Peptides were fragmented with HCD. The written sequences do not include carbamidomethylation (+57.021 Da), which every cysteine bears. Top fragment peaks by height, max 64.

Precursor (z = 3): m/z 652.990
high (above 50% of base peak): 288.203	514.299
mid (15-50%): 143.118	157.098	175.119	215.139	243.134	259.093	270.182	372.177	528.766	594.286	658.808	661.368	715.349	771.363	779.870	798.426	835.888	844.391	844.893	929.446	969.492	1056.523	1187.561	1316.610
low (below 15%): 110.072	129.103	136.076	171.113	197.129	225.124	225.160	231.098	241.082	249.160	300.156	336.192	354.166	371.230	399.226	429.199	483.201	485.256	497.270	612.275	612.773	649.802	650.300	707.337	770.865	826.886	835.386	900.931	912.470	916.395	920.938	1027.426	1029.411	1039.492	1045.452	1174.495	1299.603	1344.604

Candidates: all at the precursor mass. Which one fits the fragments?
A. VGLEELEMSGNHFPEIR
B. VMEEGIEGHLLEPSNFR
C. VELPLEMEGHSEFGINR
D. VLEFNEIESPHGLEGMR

Choose A, VGLEELEMSGNHFPEIR. b and y ions matched: 23 for A, 2 for B, 2 for C and 2 for D.

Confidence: very high, 99%
Annotation:
* 514.299 = y4+
* 288.203 = y2+
* 661.368 = y5+
* 844.893 = y14++ iso1
* 715.349 = y12++
* 779.870 = y13++
* 1056.523 = y9+
* 844.391 = y14++
* 243.134 = internal LE
* 658.808 = y11++
* 929.446 = y16++
* 594.286 = y10++
* 215.139 = internal LE-CO
* 1187.561 = y10+
* 528.766 = y9++
* 969.492 = y8+
* 835.888 = b15++ iso1
* 1316.610 = y11+
* 175.119 = y1+
* 143.118 = internal GL-CO
* 372.177 = internal LEE
* 259.093 = internal EE
* 771.363 = y13-NH3++
* 157.098 = b2+
* 798.426 = y6+
* 270.182 = b3+
* 770.865 = b14++
* 835.386 = b15++
* 171.113 = internal GL
* 650.300 = y11-NH3++
* 354.166 = internal LEE-H2O
* 649.802 = y11-H2O++
* 300.156 = internal GLE
* 900.931 = y15++
* 429.199 = internal GLEE
* 399.226 = b4+
* 912.470 = y7+
* 129.103 = a2+
* 371.230 = a4+
* 225.124 = internal LE-H2O
* 497.270 = y4-NH3+
* 110.072 = immonium H
* 920.938 = y16-NH3++
* 241.082 = internal EE-H2O
* 1039.492 = y9-NH3+
* 231.098 = internal EE-CO